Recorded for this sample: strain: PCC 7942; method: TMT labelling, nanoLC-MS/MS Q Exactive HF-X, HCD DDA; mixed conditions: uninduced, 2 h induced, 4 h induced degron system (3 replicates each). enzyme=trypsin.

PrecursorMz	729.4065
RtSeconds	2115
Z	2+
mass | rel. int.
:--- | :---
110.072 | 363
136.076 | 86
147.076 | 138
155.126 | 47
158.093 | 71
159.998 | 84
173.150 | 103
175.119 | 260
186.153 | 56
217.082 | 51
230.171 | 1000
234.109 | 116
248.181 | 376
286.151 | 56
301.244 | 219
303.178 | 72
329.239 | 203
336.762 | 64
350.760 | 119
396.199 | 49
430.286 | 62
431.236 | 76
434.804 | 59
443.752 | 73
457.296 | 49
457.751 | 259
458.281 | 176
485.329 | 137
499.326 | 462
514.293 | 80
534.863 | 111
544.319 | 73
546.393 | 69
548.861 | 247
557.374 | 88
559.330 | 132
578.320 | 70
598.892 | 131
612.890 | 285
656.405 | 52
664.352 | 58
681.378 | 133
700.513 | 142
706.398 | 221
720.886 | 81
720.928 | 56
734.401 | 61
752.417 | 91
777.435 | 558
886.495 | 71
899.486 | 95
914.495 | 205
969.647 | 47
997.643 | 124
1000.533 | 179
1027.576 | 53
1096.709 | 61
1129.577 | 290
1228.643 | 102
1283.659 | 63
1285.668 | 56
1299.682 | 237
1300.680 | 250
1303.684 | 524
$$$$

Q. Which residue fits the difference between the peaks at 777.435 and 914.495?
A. The observed gap, 137.060, agrees with the residue mass of histidine (H), 137.059.

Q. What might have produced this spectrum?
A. [+229.1629]-VETFAHLQQR - very high, 99%

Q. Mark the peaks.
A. y1 = 175.119; y2 = 303.178; y3 = 431.236; y4 = 544.319; y5 = 681.378; y6 = 752.417; y7 = 899.486; y8 = 1000.533; y9 = 1129.577; b1 = 329.239; b2 = 458.281; b3 = 559.330; b4 = 706.398; b5 = 777.435; b6 = 914.495; b6(2+) = 457.751; b7 = 1027.576; b7(2+) = 514.293; b8(2+) = 578.320; y1-NH3 = 158.093; y2-NH3 = 286.151; y5-NH3 = 664.352; a1 = 301.244; a2 = 430.286; a6 = 886.495; imm H = 110.072; intact tag = 230.171

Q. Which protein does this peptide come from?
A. Large ribosomal subunit protein uL13 (rplM, Q31L33), residues 87 to 96.

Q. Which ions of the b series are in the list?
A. b1, b2, b3, b4, b5, b6, b7 and b8.

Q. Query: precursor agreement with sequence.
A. The mass error is -0.3 ppm, as the calculated m/z is 729.4068.

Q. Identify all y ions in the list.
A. y1, y2, y3, y4, y5, y6, y7, y8 and y9.